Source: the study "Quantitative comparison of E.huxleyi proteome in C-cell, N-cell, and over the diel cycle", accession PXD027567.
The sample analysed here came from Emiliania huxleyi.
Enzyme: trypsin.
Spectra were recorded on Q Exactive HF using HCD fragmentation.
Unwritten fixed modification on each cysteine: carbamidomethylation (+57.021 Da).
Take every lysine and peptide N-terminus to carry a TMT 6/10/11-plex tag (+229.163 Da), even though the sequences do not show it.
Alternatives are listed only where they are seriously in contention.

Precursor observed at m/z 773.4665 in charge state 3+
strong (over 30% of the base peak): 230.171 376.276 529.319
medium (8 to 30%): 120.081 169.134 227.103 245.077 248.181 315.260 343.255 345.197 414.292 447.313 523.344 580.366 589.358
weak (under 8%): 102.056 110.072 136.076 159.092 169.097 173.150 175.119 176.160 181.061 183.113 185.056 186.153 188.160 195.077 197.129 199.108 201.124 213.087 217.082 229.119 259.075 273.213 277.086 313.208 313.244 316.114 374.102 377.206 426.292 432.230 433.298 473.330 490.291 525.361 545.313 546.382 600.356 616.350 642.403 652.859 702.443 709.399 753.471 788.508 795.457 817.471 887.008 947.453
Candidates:
- DSLAESDKLILEVAK: 0.99
Formula: C95[13C]12H183N20[15N]3O32 | Mass error: +2.7 ppm | Share of listed intensity explained: 39% | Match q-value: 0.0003 | Measured neutral mass: 2317.378 Da | Stretches of unproven order: E5-D7, L11-E12
Identified fragments:
376.276 y1 +K
447.313 y2 +A
546.382 y3 +V
788.508 y5 +LE
345.197 b1 +D
432.230 b2 +S
545.313 b3 +L
616.350 b4 +A
947.453 b7 +ESD
652.859 b8²⁺ +K
709.399 b9²⁺ +L
887.008 b12²⁺ +ILE
102.056 imm(E)
230.171 cleaved tag
Likely co-fragmented peptide: M(ox)LVIDEADEM(ox)LSQGFK/3 at m/z 772.74, with b2 490.291, y2 523.344, y3 580.366, b3 589.358, b4 702.443, y5 795.457, b5 817.471